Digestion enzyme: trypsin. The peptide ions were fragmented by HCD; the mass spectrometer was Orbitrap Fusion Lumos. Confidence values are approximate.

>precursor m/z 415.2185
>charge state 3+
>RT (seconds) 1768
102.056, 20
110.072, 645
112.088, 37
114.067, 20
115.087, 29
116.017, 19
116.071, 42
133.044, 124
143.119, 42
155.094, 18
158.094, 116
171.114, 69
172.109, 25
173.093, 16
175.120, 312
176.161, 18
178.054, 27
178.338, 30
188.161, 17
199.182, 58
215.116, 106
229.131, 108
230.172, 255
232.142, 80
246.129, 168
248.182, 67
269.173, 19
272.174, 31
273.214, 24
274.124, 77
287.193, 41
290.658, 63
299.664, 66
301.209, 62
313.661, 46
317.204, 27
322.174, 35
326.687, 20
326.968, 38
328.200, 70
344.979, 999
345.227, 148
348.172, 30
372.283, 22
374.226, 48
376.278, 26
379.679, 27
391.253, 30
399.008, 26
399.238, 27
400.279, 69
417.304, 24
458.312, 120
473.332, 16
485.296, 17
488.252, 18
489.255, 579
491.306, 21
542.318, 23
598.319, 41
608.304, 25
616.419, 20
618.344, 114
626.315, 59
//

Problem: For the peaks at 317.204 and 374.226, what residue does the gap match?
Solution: The difference is 57.022, which corresponds to glycine (G), residue mass 57.021.

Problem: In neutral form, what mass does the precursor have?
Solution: Neutral mass: 1242.634 Da; formula: (m/z − 1.00728) × 3.

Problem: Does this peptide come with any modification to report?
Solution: Yes, the peptide has a TMT 6/10/11-plex tag on the N-terminus and carbamidomethylation on C5.

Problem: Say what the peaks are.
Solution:
mz,ion
175.120,y1
232.142,y2
345.227,y3
458.312,y4
618.344,y5
317.204,b1
374.226,b2
489.255,b3
626.315,b4
313.661,b4 2+
158.094,y1-NH3
215.116,y2-NH3
328.200,y3-NH3
608.304,b4-H2O
598.319,a4
143.119,IG-CO internal
171.114,IG internal
246.129,C[Carbamidomethyl]I-CO internal
274.124,C[Carbamidomethyl]I internal
110.072,imm H
112.088,imm R-NH3
133.044,imm C(cam)
230.172,intact tag

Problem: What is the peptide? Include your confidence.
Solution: [TMT6plex]-SGDHC[Carbamidomethyl]IIGR, very high

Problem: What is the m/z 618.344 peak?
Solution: mz=618.344; ion=y5; description=the last 5 residues (CIIGR), charge 1+

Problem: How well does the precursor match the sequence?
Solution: Using the theoretical m/z of 415.2187, one obtains an error of -0.4 ppm.

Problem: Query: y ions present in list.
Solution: y1, y2, y3, y4 and y5.

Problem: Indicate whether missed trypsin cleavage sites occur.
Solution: There are none.